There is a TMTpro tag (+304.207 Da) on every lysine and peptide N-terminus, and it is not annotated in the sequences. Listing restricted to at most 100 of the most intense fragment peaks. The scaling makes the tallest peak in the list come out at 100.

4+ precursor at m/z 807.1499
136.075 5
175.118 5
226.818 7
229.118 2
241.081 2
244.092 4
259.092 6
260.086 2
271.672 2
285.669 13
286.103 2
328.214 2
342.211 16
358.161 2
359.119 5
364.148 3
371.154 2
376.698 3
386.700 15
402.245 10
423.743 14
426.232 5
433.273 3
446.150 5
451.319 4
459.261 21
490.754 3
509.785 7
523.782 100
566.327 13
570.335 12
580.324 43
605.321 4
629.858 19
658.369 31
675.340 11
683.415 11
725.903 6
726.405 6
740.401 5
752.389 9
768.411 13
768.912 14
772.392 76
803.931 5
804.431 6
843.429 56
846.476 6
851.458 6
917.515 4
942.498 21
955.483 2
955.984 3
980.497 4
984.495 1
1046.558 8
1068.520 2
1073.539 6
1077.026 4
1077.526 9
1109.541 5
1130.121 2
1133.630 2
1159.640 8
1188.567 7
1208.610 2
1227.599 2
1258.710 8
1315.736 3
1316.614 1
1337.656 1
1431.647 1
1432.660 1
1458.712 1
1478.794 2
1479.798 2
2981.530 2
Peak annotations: {"175.118": "y1 +R", "402.245": "y4 +GAV", "675.340": "y7 +SGE", "772.392": "y8 +P", "386.700": "y8++", "843.429": "y9 +A", "942.498": "y10 +V", "1073.539": "y11 +M", "1188.567": "y12 +D", "1316.614": "y14 +GA", "1431.647": "y15 +D", "433.273": "b2 +GA", "570.335": "b3 +H", "285.669": "b3++", "683.415": "b4 +I", "342.211": "b4++", "846.476": "b5 +Y", "423.743": "b5++", "917.515": "b6 +A", "459.261": "b6++", "1046.558": "b7 +E", "523.782": "b7++", "1159.640": "b8 +I", "580.324": "b8++", "1258.710": "b9 +V", "629.858": "b9++", "1315.736": "b10 +G", "658.369": "b10++", "1478.794": "b11 +Y", "768.411": "b12++ +G", "803.931": "b13++ +A", "955.483": "b16++ +TSD", "1077.026": "b19++ +GAD", "1227.599": "b22++ +MVA", "244.092": "int(DGA)", "260.086": "int(SDG)", "359.119": "int(DGAD)", "364.148": "int(YAE)", "371.154": "int(PSGE)", "136.075": "immonium Y", "768.912": "b12++ isotope", "804.431": "b13++ isotope", "955.984": "b16++ isotope", "1077.526": "b19++ isotope", "1432.660": "y15 isotope", "1479.798": "b11 isotope"}
Call: GAHIYAEIVGYGATSDGADMVAPSGEGAVR - 0.99
Modified residues: only the fixed ones
Elemental formula: C133[13C]7H218N36[15N]2O47S
Calculated monoisotopic mass: 3224.5733 Da
Measured neutral mass: 3224.570 Da

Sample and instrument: Digestion: trypsin. Measurements were performed with Orbitrap Fusion Lumos as the instrument.